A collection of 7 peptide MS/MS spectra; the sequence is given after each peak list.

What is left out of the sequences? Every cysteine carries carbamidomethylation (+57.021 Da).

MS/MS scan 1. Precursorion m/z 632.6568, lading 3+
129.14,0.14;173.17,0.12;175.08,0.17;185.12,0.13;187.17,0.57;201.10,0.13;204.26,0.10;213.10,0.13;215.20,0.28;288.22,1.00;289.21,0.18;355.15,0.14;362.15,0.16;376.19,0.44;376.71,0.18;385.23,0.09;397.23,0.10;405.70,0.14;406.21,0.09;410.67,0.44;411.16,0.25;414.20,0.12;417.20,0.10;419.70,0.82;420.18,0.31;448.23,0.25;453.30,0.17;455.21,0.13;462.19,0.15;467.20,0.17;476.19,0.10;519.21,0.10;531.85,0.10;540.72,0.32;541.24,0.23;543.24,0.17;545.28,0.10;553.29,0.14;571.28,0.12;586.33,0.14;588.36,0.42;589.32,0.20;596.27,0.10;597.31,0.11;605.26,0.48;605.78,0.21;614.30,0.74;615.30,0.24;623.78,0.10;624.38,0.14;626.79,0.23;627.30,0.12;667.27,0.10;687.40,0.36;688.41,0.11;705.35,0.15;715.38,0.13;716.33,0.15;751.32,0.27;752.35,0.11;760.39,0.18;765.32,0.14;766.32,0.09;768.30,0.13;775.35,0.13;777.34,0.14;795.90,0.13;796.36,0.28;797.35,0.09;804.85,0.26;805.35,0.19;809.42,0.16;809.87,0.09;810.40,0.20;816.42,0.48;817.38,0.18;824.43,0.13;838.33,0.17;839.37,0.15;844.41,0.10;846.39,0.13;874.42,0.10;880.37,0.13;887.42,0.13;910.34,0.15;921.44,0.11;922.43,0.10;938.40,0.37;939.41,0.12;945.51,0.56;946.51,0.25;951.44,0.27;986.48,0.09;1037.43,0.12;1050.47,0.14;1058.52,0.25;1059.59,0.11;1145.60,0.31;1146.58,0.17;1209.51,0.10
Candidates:
1) RQEAEHSIEEVGKDLR: almost certain
Modifications: none; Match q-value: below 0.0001; Source protein: Ketol-acid reductoisomerase (NADP(+)) (ilvC, Q10WP7); Protein positions: 307-322; Neutral mass: 1894.949 Da; Residues the ladder does not order: R1-E3, A4-E5, G12-D14
Fragment matches: 129.14 = a1+, 175.08 = y1+, 288.22 = y2+, 376.19 = b6++, 385.23 = y3-H2O+, 414.20 = b3+, 419.70 = b7++, 467.20 = b4-H2O+ or b8-H2O++, 476.19 = b8++, 540.72 = b9++, 571.28 = y5-NH3+, 586.33 = a5+, 588.36 = y5+, 589.32 = y5+ 13C, 596.27 = b5-H2O+ or b10-H2O++, 605.26 = b10++, 614.30 = b5+, 615.30 = b5+ 13C, 687.40 = y6+, 688.41 = y6+ 13C, 751.32 = b6+, 752.35 = b6+ 13C, 804.85 = b14++, 810.40 = a7+, 816.42 = y7+, 817.38 = y7+ 13C, 838.33 = b7+, 945.51 = y8+, 946.51 = y8+ 13C, 951.44 = b8+, 1058.52 = y9+, 1059.59 = y9+ 13C, 1145.60 = y10+, 1146.58 = y10+ 13C, 1209.51 = b10+

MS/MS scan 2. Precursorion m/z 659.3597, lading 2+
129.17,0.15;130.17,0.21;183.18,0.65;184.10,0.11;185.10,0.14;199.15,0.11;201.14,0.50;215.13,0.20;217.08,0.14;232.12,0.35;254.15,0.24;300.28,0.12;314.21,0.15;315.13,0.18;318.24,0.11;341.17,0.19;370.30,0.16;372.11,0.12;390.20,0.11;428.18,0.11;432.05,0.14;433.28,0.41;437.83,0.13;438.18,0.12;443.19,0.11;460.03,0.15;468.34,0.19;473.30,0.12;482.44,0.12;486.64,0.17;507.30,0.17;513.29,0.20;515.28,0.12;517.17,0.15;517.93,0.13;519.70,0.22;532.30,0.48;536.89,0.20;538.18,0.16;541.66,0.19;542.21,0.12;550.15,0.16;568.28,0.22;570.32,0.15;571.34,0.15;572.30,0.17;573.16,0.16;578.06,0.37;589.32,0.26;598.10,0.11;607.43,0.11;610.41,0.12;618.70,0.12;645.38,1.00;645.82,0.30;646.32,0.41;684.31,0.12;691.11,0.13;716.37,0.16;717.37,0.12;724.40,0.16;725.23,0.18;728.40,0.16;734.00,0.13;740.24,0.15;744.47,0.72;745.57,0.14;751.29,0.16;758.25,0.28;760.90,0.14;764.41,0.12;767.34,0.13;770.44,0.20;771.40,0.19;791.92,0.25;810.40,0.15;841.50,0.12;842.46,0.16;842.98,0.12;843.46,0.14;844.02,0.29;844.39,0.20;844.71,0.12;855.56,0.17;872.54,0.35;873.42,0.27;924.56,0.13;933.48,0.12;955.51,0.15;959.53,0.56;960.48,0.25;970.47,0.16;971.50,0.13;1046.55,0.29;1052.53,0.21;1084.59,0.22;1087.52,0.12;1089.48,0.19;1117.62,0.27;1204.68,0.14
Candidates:
1) ISASSQVLVSNGR: almost certain
Modifications: none; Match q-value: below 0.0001; Source protein: Amino acid permease-associated region (Tery_1903, Q114B6); Protein positions: 670-682; Neutral mass: 1316.705 Da; Residues the ladder does not order: S10-N11, G12-R13
Fragment matches: 183.18 = b2-H2O+, 201.14 = b2+, 215.13 = y2-NH3+, 232.12 = y2+, 254.15 = b3-H2O+, 341.17 = b4-H2O+, 428.18 = b5-H2O+, 433.28 = y4+, 532.30 = y5+, 645.38 = y6+, 744.47 = y7+, 745.57 = y7+ 13C, 872.54 = y8+, 955.51 = b10-NH3+, 959.53 = y9+, 960.48 = y9+ 13C, 1046.55 = y10+, 1117.62 = y11+, 1204.68 = y12+

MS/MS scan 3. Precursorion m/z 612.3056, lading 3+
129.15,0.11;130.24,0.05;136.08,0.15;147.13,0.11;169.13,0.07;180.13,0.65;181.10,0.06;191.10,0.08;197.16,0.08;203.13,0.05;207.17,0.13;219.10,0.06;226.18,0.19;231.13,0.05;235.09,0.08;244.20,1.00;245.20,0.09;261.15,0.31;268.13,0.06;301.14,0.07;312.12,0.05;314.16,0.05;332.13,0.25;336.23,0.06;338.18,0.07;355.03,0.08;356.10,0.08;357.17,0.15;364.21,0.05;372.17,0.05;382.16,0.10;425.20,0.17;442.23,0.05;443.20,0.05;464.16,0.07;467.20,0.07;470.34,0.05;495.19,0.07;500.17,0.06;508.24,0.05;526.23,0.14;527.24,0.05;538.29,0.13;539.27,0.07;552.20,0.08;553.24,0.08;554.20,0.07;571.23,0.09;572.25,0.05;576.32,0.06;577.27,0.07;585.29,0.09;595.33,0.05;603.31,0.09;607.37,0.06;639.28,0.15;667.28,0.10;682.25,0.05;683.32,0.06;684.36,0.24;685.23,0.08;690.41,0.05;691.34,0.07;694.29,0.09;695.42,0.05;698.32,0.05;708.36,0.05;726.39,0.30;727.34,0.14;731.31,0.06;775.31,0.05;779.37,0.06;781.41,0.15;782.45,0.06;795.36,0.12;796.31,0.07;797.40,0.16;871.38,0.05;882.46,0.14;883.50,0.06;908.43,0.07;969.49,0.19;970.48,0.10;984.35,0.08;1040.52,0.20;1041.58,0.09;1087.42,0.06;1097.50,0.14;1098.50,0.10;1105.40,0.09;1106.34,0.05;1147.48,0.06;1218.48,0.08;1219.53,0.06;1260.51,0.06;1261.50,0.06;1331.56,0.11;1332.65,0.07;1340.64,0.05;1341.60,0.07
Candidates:
1) IM[Oxidation]AYGDQASTSSHLIPK: almost certain
Modifications: oxidation on M2; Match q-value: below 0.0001; Source protein: Phosphonate ABC transporter, periplasmic phosphonate-binding protein (Tery_0366, Q119I9); Protein positions: 148-164; Neutral mass: 1833.895 Da; Residues the ladder does not order: I1-M2
Fragment matches: 129.15 = y1-H2O+, 136.08 = immonium Y, 147.13 = y1+, 226.18 = y2-H2O+, 244.20 = y2+, 261.15 = b2+, 314.16 = b3-H2O+, 332.13 = b3+, 357.17 = y3+, 467.20 = a4+, 470.34 = y4+, 495.19 = b4+, 552.20 = b5+, 571.23 = b11++, 585.29 = y11++, 607.37 = y5+, 639.28 = a6+, 667.28 = b6+, 683.32 = b13++, 694.29 = y6+, 695.42 = y6+ 13C, 781.41 = y7+, 782.45 = y7+ 13C, 795.36 = b7+, 882.46 = y8+, 883.50 = y8+ 13C, 969.49 = y9+, 970.48 = y9+ 13C, 1040.52 = y10+, 1041.58 = y10+ 13C, 1340.64 = y13+

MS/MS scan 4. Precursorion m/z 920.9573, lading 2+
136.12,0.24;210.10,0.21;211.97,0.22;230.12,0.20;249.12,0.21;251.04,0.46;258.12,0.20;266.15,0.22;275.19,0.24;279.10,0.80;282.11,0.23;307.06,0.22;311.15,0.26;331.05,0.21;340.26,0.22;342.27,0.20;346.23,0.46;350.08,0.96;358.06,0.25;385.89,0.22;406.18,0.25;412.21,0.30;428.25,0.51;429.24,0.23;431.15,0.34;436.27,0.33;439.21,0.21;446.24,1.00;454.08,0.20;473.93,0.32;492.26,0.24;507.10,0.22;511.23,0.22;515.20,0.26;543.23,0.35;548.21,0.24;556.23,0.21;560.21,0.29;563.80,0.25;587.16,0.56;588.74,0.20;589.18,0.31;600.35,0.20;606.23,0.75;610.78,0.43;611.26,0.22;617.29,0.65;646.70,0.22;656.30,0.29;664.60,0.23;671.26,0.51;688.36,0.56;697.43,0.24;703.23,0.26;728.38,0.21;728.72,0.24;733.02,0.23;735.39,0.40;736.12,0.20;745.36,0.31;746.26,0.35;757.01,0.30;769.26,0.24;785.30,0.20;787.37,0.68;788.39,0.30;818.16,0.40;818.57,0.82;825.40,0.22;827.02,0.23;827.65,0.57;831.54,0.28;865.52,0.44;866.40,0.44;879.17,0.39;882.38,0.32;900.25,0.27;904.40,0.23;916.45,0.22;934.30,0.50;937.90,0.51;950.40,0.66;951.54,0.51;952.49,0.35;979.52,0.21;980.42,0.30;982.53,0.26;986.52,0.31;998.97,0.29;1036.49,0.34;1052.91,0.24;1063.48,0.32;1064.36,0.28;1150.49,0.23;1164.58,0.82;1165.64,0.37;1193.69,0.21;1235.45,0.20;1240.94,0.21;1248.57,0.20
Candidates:
1) DYAANAATIYVQNPTTK: almost certain
Modifications: none; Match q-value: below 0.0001; Source protein: Xaa-Pro aminopeptidase (Tery_3411, Q10Z13); Protein positions: 115-131; Neutral mass: 1839.900 Da; Residues the ladder does not order: D1-Y2, A4-A6, P14-K17
Fragment matches: 136.12 = immonium Y, 230.12 = y2-H2O+, 251.04 = a2+, 279.10 = b2+, 350.08 = b3+, 446.24 = y4+, 507.10 = a5+, 560.21 = y5+, 589.18 = b6-NH3+, 606.23 = b6+, 688.36 = y6+, 746.26 = y14++, 787.37 = y7+, 788.39 = y7+ 13C, 950.40 = y8+, 951.54 = y8+ 13C, 1036.49 = b10-H2O+, 1063.48 = y9+, 1164.58 = y10+, 1165.64 = y10+ 13C

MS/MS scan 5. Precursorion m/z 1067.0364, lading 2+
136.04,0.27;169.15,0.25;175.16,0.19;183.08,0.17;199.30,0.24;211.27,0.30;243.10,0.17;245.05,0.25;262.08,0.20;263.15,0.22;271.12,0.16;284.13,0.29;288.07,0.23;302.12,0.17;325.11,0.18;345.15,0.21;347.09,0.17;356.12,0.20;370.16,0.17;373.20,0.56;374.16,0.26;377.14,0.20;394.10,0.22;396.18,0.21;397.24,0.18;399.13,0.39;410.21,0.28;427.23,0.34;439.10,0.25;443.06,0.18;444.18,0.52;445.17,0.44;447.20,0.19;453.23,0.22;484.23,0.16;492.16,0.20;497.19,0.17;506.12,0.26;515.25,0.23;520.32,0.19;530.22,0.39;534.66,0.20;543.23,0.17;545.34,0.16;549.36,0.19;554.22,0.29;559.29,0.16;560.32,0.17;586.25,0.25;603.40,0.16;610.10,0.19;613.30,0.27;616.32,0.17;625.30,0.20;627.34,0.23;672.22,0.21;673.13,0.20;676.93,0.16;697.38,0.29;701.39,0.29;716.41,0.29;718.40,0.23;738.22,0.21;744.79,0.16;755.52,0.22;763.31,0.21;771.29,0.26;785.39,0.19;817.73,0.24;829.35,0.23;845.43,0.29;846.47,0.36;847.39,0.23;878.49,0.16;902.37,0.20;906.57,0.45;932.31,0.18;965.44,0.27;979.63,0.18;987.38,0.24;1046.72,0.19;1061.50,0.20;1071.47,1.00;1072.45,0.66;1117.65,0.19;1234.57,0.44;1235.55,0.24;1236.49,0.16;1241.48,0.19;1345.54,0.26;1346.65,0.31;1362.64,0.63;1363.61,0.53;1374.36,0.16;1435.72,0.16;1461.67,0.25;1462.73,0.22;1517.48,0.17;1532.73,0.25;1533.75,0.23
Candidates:
1) DLPFQAVQYPEWEELLR: almost certain
Modifications: none; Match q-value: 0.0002; Source protein: Uncharacterized protein (Tery_3329, Q10Z92); Protein positions: 698-714; Neutral mass: 2132.058 Da; Residues the ladder does not order: D1-Q5, P10-E11, W12-E13, E14-L15
Fragment matches: 136.04 = immonium Y, 175.16 = y1+, 271.12 = y2-NH3+, 288.07 = y2+, 530.22 = y4+, 672.22 = b6+, 771.29 = b7+, 845.43 = y6+, 1071.47 = y8+, 1072.45 = y8+ 13C, 1234.57 = y9+, 1235.55 = y9+ 13C, 1362.64 = y10+, 1363.61 = y10+ 13C, 1461.67 = y11+, 1462.73 = y11+ 13C, 1532.73 = y12+, 1533.75 = y12+ 13C

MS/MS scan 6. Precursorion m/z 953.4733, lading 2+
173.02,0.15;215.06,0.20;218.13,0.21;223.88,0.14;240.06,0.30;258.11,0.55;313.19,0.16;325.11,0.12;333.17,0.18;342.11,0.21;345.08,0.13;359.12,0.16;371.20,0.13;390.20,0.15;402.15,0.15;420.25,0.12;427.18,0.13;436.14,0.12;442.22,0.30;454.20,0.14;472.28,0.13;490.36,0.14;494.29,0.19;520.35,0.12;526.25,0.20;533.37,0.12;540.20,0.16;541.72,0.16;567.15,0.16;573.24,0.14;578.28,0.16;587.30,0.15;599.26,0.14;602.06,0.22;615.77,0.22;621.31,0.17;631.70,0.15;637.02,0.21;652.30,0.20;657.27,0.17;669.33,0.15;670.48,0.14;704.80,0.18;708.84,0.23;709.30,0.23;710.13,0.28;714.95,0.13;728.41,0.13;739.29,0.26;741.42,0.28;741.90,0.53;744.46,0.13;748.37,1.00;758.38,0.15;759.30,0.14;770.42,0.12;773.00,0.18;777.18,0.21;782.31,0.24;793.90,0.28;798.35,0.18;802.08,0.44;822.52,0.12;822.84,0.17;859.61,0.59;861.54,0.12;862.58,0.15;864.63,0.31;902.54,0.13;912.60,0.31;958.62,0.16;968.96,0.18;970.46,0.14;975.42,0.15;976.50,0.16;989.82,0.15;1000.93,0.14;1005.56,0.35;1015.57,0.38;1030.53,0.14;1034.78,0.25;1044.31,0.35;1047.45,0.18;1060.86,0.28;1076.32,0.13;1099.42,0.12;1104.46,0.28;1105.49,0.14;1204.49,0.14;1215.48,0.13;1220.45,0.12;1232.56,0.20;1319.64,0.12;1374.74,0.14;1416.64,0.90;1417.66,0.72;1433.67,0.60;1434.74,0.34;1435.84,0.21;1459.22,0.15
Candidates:
1) SSTITPSQENISQLSDAK: almost certain
Modifications: none; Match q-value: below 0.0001; Source protein: Transport permease protein (Tery_1079, Q116X6); Protein positions: 2-19; Neutral mass: 1904.932 Da; Residues the ladder does not order: S1-T5, S12-Q13, A17-K18
Fragment matches: 218.13 = y2+, 258.11 = b3-H2O+, 333.17 = y3+, 371.20 = b4-H2O+, 402.15 = y4-H2O+, 420.25 = y4+, 472.28 = b5-H2O+, 490.36 = b5+, 533.37 = y5+, 587.30 = b6+, 708.84 = y13++, 748.37 = y7+, 802.08 = b8+, 861.54 = y8+, 975.42 = y9+, 1104.46 = y10+, 1105.49 = y10+ 13C, 1232.56 = y11+, 1319.64 = y12+, 1416.64 = y13+, 1417.66 = y13+ 13C

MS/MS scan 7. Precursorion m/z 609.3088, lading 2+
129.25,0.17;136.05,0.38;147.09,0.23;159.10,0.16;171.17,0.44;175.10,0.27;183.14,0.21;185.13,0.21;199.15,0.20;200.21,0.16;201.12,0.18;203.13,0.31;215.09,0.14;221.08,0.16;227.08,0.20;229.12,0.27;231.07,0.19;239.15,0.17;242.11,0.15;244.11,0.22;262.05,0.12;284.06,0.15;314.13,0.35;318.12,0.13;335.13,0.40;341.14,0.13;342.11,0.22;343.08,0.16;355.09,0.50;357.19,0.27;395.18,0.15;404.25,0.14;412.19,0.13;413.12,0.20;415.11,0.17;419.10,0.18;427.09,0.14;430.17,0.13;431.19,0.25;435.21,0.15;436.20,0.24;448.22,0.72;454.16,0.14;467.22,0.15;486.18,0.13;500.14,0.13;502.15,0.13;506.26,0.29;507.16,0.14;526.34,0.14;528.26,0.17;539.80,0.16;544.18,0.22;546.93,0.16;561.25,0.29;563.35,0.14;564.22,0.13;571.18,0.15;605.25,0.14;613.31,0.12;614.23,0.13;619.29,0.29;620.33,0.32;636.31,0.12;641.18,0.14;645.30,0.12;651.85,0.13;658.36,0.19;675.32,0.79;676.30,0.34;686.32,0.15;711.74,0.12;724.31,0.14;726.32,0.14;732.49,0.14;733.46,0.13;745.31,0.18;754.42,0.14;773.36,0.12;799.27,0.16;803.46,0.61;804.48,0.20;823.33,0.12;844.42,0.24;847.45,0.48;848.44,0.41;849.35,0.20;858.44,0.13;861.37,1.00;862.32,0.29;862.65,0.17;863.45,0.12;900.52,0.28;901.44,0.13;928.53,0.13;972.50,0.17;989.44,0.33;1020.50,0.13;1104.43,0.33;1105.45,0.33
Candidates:
1) IDQWNILCR: almost certain
Modifications: only the fixed ones; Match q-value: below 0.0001; Source protein: DNA sulfur modification protein DndE (Tery_3762, Q10Y61); Protein positions: 27-35; Neutral mass: 1216.603 Da; Residues the ladder does not order: none
Fragment matches: 159.10 = immonium W, 175.10 = y1+, 201.12 = a2+, 229.12 = b2+, 318.12 = y2-NH3+, 335.13 = y2+, 357.19 = b3+, 430.17 = y3-H2O+, 431.19 = y3-NH3+ or y6++, 448.22 = y3+, 561.25 = y4+, 658.36 = y5-NH3+, 675.32 = y5+, 676.30 = y5+ 13C, 844.42 = y6-NH3+, 861.37 = y6+, 862.32 = y6+ 13C, 989.44 = y7+, 1104.43 = y8+

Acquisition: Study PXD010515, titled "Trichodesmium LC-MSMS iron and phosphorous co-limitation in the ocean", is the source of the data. Taxonomy: Trichodesmium erythraeum IMS101. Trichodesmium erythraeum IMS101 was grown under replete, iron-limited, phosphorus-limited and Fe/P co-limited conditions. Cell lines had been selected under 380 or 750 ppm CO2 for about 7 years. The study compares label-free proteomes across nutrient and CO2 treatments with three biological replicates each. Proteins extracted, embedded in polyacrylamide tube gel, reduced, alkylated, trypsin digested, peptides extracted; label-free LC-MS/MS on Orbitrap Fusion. Conditions of this sample: strain: IMS101. The proteins underwent trypsin digestion. Measurements were performed with Orbitrap Fusion as the instrument. Fragments were measured at unit resolution, so match them within 0.5 m/z.